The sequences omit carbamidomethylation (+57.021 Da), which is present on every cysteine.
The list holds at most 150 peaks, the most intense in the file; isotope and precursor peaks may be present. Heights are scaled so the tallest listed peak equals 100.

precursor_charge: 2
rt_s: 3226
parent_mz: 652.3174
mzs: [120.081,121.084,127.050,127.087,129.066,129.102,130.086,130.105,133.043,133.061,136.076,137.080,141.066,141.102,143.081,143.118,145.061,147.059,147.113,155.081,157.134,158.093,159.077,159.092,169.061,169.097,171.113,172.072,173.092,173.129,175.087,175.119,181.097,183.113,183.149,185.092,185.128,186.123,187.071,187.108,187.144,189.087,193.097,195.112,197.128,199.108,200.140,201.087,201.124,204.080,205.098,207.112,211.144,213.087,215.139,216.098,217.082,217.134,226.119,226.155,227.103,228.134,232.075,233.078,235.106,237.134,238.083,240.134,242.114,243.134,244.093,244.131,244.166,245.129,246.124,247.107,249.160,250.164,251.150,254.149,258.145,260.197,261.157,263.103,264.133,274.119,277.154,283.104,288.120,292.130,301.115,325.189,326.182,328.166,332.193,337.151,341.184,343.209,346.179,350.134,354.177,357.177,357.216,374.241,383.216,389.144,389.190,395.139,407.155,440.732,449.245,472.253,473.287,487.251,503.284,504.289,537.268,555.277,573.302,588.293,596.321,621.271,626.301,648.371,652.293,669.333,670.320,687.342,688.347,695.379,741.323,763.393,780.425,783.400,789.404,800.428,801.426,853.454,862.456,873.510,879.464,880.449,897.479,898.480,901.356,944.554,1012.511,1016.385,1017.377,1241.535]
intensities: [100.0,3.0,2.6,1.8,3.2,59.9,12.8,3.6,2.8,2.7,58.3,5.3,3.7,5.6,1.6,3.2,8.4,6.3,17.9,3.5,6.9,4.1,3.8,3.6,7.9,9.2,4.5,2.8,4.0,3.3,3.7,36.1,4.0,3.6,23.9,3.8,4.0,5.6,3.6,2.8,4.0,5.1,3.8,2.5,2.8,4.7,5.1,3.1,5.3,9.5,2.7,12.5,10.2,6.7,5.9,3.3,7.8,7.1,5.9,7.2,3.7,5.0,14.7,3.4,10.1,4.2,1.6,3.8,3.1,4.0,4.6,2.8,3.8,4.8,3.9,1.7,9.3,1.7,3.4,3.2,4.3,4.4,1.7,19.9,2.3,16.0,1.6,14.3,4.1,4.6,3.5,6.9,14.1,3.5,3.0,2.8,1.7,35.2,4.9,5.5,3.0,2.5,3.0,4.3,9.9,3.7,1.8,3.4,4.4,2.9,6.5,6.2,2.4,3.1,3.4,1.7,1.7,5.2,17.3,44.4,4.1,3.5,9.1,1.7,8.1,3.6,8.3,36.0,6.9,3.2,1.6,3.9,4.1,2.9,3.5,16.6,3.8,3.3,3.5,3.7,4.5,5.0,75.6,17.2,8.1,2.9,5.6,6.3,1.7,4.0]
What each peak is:
120.08 → immonium F
897.48 → y8
175.12 → y1
687.34 → y6
343.21 → y3
573.30 → y5
898.48 → y8 13C
800.43 → y7
274.12 → b3-H2O
326.18 → y3-NH3
145.06 → b2
670.32 → y6-NH3
325.19 → internal PLN
688.35 → y6 13C
449.25 → y8++
472.25 → y4
1012.51 → y9
350.13 → internal SFD
555.28 → internal PLNTE
880.45 → y8-NH3
292.13 → b3
879.46 → y8-H2O
407.16 → b4
158.09 → y1-NH3
801.43 → y7 13C
389.14 → b4-H2O
669.33 → y6-H2O
121.08 → immonium F 13C
783.40 → y7-NH3
440.73 → y8-NH3++
127.05 → b2-H2O
264.13 → a3
Hits:
- GSFDPLNTEPAR (confidence 99%)
Modified residues: none
Chemical formula: C56H86N16O20
Share of listed intensity explained: 39%
Order not shown by the fragments: G1-S2, P10-A11

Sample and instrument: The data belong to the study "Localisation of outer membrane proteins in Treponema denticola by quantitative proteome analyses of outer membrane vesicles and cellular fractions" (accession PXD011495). Sample source (organism): Treponema denticola ATCC 35405. Protein cleavage by trypsin. Tandem mass spectra were obtained on Q Exactive.